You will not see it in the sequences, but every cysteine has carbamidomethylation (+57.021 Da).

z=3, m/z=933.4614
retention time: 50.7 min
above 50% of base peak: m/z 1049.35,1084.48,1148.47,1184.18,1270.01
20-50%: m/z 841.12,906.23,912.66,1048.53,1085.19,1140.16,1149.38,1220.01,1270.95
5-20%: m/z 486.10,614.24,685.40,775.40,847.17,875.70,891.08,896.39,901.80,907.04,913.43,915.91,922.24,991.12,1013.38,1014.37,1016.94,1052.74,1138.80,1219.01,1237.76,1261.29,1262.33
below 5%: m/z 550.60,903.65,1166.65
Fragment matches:
ion	m/z
y22++	1270.01
y19++	1148.47
y18++	1084.48
y17++	1048.53
y16++	1013.38
y21++	1219.01
y22+++	847.17
b5-H2O	486.10
b7-H2O	685.40
b6-H2O	614.24
Possible peptides:
- LM[Oxidation]TAAQAAM[Oxidation]EQVYEAEYVSLHVRR (90%)
Calculated mass: 2797.3527 Da | Mass error: +3.4 ppm | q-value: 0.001 | Measured neutral mass: 2797.362 Da | Order not fixed by the main ion series: L1-M2, M9-R24

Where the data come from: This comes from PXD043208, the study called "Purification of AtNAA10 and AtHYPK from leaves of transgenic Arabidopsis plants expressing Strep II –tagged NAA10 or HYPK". Species sampled: Arabidopsis thaliana. Sample conditions: material: leaf; time: 6 weeks after germination; medium: soil, short-day; extract: Strep-Tactin XT affinity pull-down eluate. The protease used was trypsin. The peptide ions were fragmented by CID; the mass spectrometer was Q Exactive HF. The fragment scans are low resolution (about ±0.5 m/z).